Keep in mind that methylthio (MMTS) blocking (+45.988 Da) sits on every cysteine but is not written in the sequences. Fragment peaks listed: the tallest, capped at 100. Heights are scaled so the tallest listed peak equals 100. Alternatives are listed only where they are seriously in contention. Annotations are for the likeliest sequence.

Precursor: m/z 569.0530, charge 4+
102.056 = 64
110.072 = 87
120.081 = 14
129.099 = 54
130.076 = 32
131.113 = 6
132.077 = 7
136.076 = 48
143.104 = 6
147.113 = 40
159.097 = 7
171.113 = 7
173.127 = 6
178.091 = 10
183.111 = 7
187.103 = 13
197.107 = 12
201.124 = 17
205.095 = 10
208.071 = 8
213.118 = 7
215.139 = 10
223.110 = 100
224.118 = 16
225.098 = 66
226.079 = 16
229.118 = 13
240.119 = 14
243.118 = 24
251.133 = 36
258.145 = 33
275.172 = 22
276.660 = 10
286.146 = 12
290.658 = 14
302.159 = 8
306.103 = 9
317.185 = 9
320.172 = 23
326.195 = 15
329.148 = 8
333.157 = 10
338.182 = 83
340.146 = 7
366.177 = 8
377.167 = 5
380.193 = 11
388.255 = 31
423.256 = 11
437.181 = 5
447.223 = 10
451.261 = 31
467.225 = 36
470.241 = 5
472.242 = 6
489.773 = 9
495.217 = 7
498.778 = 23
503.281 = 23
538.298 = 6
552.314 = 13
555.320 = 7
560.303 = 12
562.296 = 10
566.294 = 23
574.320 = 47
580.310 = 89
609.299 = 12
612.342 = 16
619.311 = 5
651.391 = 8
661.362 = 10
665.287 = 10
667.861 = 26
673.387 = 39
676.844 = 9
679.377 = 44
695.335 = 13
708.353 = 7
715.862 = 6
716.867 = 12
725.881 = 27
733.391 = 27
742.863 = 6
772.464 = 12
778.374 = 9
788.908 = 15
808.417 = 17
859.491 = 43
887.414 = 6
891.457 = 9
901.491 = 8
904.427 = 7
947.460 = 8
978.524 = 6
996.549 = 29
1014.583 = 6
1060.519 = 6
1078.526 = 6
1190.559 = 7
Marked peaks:
imm. E 102.056
imm. H 110.072
y1 147.113
internal VA 171.113
a2 173.127
b2-H2O 183.111
b2 201.124
internal SH 225.098
internal EV 229.118
y2-NH3 258.145
y2 275.172
b5²⁺ 290.658
b3-H2O 320.172
b3 338.182
internal HLE 380.193
y3 388.255
internal SHLE 467.225
b12³⁺ 472.242
y9-H2O²⁺ 489.773
y9²⁺ 498.778
y4 503.281
a5 552.314
y10²⁺ 555.320
b5-H2O 562.296
y5 574.320
b5 580.310
y11²⁺ 612.342
b6-H2O 661.362
y12-NH3²⁺ 667.861
y6 673.387
b6 679.377
y13²⁺ 733.391
b13-NH3²⁺ 742.863
y7 772.464
y14-H2O²⁺ 788.908
b7 808.417
y8 859.491
y9 996.549
Call: ISHLEVENQNLHSVVADLQK
Confidence: almost certain
PTMs: none
Chemical formula: C98H161N29O33
Explained intensity: 56%
Bonds covered: 16 of 19
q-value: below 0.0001
Protein: Elongation factor 1-delta (EEF1D, A0A8V0Y744)
Taxon: Gallus gallus

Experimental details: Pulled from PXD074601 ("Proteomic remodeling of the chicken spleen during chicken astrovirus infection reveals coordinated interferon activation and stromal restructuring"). Organism: Gallus gallus. Sample conditions: strain: specific-pathogen-free White Leghorn; material: spleen; time: 4 days post-infection. Enzyme: trypsin. Acquisition instrument: Q Exactive.